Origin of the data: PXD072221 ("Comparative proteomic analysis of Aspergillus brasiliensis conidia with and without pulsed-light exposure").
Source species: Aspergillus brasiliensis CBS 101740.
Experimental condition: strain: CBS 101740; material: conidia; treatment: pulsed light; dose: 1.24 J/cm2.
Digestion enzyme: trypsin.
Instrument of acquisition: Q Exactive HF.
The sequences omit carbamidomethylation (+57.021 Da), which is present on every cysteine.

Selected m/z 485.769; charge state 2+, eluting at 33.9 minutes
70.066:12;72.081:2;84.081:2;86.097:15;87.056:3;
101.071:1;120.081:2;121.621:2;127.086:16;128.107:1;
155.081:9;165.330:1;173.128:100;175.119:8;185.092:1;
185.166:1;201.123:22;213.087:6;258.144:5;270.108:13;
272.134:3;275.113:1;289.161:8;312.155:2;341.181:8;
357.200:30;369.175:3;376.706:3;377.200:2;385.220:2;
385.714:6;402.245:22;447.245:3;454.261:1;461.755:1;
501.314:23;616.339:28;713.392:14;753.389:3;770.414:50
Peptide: SLGPDVINR, probability 99%
PTMs: none; Molecular formula: C41H71N13O14; Calculated monoisotopic mass: 969.5243 Da; Intensity explained: 94%; Backbone bonds with an ion: 7 of 8; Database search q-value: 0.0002; Residues the ladder does not order: S1-L2
Matched peaks: {"y1": 175.119, "y2": 289.161, "y3": 402.245, "y4": 501.314, "y5": 616.339, "y6": 713.392, "y6++": 357.200, "y7": 770.414, "y7++": 385.714, "b2": 201.123, "b3": 258.144, "y2-NH3": 272.134, "y3-NH3": 385.220, "y7-NH3": 753.389, "y7-H2O++": 376.706, "y7-NH3++": 377.200, "a2": 173.128, "int(GP-CO)": 127.086, "int(GP)": 155.081, "int(PD-CO)": 185.092, "int(PD)": 213.087, "int(GPD)": 270.108, "int(PDV)": 312.155, "int(GPDV)": 369.175, "immonium P": 70.066, "immonium V": 72.081, "immonium L/I": 86.097, "immonium N": 87.056}